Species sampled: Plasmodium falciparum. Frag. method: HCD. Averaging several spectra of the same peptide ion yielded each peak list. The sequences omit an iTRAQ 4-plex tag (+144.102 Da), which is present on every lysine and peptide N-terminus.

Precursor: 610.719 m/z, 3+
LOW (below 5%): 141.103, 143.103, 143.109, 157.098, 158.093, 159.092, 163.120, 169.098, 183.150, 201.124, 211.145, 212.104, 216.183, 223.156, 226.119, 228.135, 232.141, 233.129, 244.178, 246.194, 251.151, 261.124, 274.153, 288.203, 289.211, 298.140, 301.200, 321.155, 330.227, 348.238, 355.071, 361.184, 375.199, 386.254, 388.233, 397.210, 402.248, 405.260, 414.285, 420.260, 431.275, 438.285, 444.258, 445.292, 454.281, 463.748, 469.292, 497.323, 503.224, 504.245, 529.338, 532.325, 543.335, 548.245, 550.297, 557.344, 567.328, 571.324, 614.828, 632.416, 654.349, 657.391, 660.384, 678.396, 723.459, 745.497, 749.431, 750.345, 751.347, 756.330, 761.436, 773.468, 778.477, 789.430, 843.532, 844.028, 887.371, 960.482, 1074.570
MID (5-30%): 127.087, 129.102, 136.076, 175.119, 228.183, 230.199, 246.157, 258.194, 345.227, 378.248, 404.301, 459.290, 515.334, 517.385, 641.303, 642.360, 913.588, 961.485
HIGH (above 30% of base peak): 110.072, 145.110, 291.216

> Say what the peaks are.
{"cleaved tag": 145.110, "a1": 230.199, "b1": 258.194, "y1": 291.216, "b2": 386.254, "internal-PAID": 397.210, "y2": 404.301, "internal-TGK": 431.275, "b6 2+": 459.290, "b3-H2O": 469.292, "y3": 517.385, "internal-TTGK": 532.325, "b8 2+": 543.335, "b4-NH3": 571.324, "y4": 632.416, "b10 2+": 657.391, "y5": 745.497, "y12-NH3 2+": 778.477, "y7": 913.588}

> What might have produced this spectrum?
IQTTGKPAIDILK 99%

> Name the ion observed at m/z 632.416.
That's y4 at m/z 632.416, in other words the last 4 residues (DILK), charge 1+.

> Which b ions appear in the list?
b1, b2, b6, b8 and b10.

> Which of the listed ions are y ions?
y1, y2, y3, y4, y5 and y7.